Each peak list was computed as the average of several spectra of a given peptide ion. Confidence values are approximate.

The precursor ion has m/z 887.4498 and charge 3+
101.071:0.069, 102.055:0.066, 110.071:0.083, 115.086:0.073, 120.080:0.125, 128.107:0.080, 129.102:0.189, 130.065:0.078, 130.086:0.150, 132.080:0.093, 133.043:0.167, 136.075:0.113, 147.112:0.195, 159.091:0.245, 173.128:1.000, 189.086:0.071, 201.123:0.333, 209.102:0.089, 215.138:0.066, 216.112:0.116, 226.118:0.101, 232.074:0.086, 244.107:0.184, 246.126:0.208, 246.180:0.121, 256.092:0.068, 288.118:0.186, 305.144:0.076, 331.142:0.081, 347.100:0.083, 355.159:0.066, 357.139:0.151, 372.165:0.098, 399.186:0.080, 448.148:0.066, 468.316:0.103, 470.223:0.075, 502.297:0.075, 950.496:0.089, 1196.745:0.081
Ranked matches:
* SITDAC[Carbamidomethyl]IGWEDTDALLRQLANAVK [fairly high]
Modifications: carbamidomethylation on C6 | Chemical formula: C114H186N32O39S | Matched intensity: 69% | Taxon: Escherichia coli | Residues the ladder does not order: S1-I2, T3-I7, G8-D13, A14-L19, A20-A22
Interpreted peaks:
101.071:0.069 (Imm-Q), 102.055:0.066 (Imm-E), 110.071:0.083 (?), 115.086:0.073 (?), 120.080:0.125 (?), 128.107:0.080 (?), 129.102:0.189 (y1-H2O), 130.065:0.078 (?), 130.086:0.150 (y1-NH3), 132.080:0.093 (?), 133.043:0.167 (Imm-C(cam)), 136.075:0.113 (?), 147.112:0.195 (y1), 159.091:0.245 (Imm-W), 173.128:1.000 (a2), 189.086:0.071 (?), 201.123:0.333 (b2), 209.102:0.089 (?), 215.138:0.066 (int(IT)), 216.112:0.116 (int(GW-CO)), 226.118:0.101 (?), 232.074:0.086 (int(AC[Carbamidomethyl])), 244.107:0.184 (int(GW)), 246.126:0.208 (?), 246.180:0.121 (y2), 256.092:0.068 (?), 288.118:0.186 (int(TDA)), 305.144:0.076 (?), 331.142:0.081 (int(C[Carbamidomethyl]IG)), 347.100:0.083 (int(DAC[Carbamidomethyl])), 355.159:0.066 (?), 357.139:0.151 (?), 372.165:0.098 (?), 399.186:0.080 (b4-H2O), 448.148:0.066 (int(TDAC[Carbamidomethyl])), 468.316:0.103 (?), 470.223:0.075 (b5-H2O), 502.297:0.075 (y5), 950.496:0.089 (y17²⁺), 1196.745:0.081 (y11)

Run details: Sample source (organism): Escherichia coli. Fragment ions were generated by HCD.